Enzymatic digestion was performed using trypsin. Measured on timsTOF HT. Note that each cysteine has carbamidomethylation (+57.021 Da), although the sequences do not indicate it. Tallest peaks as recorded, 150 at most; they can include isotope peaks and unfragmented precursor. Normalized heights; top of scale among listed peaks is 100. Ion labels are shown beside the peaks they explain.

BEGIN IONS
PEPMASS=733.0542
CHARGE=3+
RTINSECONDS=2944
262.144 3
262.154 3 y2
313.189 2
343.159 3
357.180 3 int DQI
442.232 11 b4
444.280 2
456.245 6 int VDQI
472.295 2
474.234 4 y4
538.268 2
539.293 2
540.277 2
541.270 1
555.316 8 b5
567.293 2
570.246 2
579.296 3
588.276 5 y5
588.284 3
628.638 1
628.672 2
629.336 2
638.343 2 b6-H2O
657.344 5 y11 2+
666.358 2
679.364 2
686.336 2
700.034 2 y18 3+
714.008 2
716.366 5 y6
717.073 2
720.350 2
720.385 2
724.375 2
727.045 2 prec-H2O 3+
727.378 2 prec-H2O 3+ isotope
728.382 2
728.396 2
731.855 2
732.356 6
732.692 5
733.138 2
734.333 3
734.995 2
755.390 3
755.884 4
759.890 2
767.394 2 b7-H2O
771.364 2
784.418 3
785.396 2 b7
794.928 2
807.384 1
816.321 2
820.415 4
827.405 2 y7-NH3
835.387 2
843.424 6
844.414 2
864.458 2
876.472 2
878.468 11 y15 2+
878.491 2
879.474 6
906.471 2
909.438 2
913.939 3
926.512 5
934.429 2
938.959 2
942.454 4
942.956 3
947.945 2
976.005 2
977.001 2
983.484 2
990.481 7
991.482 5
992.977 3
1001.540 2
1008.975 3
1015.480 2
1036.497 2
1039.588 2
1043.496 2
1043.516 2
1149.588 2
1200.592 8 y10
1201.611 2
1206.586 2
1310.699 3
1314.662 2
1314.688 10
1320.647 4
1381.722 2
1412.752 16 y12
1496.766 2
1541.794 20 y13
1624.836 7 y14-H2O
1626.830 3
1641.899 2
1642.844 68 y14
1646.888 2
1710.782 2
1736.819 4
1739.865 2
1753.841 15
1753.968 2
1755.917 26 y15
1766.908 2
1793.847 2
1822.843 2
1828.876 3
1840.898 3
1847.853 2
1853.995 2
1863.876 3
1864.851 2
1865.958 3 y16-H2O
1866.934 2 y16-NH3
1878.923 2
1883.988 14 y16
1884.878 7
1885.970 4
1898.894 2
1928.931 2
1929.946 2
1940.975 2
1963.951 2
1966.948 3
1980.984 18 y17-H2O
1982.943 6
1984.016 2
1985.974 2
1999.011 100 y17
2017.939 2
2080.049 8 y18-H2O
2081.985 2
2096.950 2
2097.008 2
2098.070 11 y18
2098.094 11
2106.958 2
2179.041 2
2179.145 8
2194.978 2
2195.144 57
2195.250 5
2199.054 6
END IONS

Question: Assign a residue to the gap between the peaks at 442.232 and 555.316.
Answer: The interval measures 113.084 and matches leucine or isoleucine (L/I), residue mass 113.084.

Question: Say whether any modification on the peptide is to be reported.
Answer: No modification to report.

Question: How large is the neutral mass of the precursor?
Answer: By the relation M = (m/z − 1.00728) × 3, M is 2196.141 Da.

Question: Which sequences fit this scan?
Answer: VVDQITEVIDQIQKNPDSR (secure)